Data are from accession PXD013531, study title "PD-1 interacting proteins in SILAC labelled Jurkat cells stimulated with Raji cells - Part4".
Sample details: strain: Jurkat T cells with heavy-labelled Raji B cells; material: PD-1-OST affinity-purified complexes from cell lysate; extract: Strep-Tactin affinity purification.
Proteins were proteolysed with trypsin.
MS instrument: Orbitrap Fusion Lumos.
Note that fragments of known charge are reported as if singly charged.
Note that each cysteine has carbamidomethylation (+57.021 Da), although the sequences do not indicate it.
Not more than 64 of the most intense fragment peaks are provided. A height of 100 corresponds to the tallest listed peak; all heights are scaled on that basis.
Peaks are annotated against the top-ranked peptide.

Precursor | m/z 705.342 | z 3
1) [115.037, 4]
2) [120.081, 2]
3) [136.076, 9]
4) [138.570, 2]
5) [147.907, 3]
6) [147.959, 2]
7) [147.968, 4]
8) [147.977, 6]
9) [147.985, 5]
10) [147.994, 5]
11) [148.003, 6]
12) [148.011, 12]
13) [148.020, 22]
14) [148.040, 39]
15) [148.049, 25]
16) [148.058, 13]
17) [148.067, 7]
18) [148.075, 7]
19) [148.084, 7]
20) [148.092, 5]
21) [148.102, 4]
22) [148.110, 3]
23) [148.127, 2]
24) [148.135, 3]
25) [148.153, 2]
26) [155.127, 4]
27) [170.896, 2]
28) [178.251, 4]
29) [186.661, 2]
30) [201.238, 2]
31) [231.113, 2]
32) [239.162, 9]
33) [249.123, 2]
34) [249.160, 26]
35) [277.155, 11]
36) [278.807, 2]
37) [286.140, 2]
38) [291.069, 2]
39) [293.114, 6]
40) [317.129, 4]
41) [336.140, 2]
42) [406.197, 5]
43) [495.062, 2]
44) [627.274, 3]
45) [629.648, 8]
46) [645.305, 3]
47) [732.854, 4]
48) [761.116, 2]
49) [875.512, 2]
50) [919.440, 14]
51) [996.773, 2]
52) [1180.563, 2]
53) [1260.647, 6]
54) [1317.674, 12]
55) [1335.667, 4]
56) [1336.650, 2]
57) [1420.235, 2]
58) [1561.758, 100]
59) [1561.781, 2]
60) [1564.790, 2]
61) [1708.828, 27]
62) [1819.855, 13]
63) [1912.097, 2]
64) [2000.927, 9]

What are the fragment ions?
155.13	y1
875.51	y7
1335.67	y11
732.85	y12++
1561.76	y13
1708.83	y14
919.44	y15++
2000.93	y16
277.16	b2
406.20	b3
1819.86	y15-H2O
249.16	a2
293.11	internal YE
120.08	imm(F)
136.08	imm(Y)

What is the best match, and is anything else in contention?
* IYEFPETDDEEENK(+8)LVK(+8) (high)

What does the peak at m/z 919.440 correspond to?
The m/z 919.440 peak is y15++, meaning the last 15 residues (EFPETDDEEENKLVK), charge 2+.

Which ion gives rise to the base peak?
The signal at m/z 1561.758 corresponds to y13, namely the last 13 residues (PETDDEEENKLVK), charge 1+.

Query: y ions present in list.
y1, y7, y11, y12, y13, y14, y15 and y16.